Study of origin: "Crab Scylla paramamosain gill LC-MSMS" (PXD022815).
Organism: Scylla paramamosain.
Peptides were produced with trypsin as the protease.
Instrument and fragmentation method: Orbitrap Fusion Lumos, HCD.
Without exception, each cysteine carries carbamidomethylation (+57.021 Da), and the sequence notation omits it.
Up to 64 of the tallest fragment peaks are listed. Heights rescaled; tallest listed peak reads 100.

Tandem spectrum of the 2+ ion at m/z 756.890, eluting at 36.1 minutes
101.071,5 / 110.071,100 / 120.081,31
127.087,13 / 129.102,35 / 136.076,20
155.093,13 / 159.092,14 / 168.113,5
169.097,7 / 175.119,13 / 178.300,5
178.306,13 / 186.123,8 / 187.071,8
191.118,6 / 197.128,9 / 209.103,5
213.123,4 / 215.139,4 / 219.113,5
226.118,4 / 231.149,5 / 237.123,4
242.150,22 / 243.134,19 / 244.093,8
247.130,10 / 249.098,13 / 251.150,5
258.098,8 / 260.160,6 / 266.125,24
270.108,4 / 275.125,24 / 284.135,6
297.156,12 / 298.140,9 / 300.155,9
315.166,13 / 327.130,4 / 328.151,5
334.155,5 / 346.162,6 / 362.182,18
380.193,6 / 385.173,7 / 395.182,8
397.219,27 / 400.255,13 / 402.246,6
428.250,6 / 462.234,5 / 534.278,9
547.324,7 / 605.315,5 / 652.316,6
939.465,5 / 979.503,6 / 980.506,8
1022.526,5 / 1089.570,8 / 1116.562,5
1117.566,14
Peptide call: KGELFFWAHHQL, probability 99%
Intensity explained: 49%; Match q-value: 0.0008; Precursor neutral mass: 1511.765 Da; Termini: one end was not made by the enzyme; Order not fixed by the main ion series: K1-G2, F5-W7, Q11-L12
Peaks accounted for: 101.071 [imm Q], 110.071 [imm H], 120.081 [imm F], 159.092 [imm W], 168.113 [b(2)-H2O], 169.097 [b(2)-NH3], 186.123 [b(2)], 242.150 [y(2)-H2O], 243.134 [y(2)-NH3], 260.160 [y(2)], 297.156 [b(3)-H2O], 298.140 [b(3)-NH3], 300.155 [internal GEL], 315.166 [b(3)], 346.162 [internal AHH], 380.193 [y(3)-NH3], 395.182 [internal WAH], 397.219 [y(3)], 400.255 [a(4)], 428.250 [b(4)], 534.278 [y(4)], 605.315 [y(5)], 979.503 [b(8)], 1116.562 [b(9)]